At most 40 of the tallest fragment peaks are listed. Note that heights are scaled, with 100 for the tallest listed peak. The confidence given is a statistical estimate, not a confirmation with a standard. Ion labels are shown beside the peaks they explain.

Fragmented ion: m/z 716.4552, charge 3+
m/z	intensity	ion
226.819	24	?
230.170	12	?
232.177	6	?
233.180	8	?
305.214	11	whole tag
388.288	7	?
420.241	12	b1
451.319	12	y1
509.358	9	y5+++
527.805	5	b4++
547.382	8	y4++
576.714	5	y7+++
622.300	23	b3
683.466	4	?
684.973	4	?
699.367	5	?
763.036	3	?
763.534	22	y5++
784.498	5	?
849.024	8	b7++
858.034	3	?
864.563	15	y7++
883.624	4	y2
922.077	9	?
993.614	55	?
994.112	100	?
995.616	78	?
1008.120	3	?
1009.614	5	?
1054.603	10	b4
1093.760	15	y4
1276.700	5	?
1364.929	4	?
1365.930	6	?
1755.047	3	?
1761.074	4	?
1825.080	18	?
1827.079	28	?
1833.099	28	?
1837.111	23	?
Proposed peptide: (tmtpro)-DSDK(tmtpro)PLK(tmtpro)K(tmtpro) [high, 99%]
Mods: a TMTpro tag on the N-terminus, a TMTpro tag on K4, a TMTpro tag on K7 and a TMTpro tag on K8
Elemental formula: C72[13C]28H171N15[15N]8O26
Share of listed intensity explained: 26%
Stretches of unproven order: S2-D3, P5-L6

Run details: The sample derives from Bdellovibrio bacteriovorus HD100. Recorded for this sample: strain: HD100 and K-12 MG1655; material: cell pellet; genotype: wild type; medium: Ca/HEPES buffer. The protease used was trypsin. The instrument was Orbitrap Fusion Lumos.